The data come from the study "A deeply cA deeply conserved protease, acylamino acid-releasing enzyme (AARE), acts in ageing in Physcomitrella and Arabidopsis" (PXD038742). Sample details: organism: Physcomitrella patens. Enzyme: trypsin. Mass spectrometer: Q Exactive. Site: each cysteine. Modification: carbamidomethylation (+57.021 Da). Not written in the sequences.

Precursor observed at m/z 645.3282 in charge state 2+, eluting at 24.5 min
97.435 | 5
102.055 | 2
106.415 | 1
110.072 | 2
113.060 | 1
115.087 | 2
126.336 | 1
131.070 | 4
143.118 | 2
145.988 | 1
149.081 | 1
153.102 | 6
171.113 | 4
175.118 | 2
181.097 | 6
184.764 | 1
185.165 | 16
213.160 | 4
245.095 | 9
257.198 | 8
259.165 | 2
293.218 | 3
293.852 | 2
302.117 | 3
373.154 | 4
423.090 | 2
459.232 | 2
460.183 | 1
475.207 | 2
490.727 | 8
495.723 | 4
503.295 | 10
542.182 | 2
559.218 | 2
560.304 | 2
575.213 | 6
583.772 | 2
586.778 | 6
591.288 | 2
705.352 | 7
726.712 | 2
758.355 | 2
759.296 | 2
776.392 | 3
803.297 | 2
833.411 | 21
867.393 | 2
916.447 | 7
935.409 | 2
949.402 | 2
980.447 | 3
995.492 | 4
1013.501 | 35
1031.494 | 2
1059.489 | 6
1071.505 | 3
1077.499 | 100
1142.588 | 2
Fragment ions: 503.295 [y5], 705.352 [y7], 776.392 [y8], 833.411 [y9], 980.447 [y10], 490.727 [y10^2], 1077.499 [y11], 213.160 [b2], 257.198 [y2-18], 916.447 [y10-64], 1013.501 [y11-64], 1059.489 [y11-18], 185.165 [a2], 245.095 [PM[Oxidation] internal], 302.117 [PM[Oxidation]G internal], 373.154 [PM[Oxidation]GA internal], 460.183 [PM[Oxidation]GAS internal], 575.213 [PM[Oxidation]GASD internal]
Proposed peptides:
#1 VIPM[Oxidation]GASDGGNKK: secure
PTMs: oxidation on M4
Formula: C53H92N16O19S
Theoretical neutral mass: 1288.6445 Da
Mass error: -2.1 ppm
Share of listed intensity explained: 72%
Bond coverage: 6 of 12
Observed mass: 1288.642 Da
Order not fixed by the main ion series: V1-I2, S7-D8, G9-K13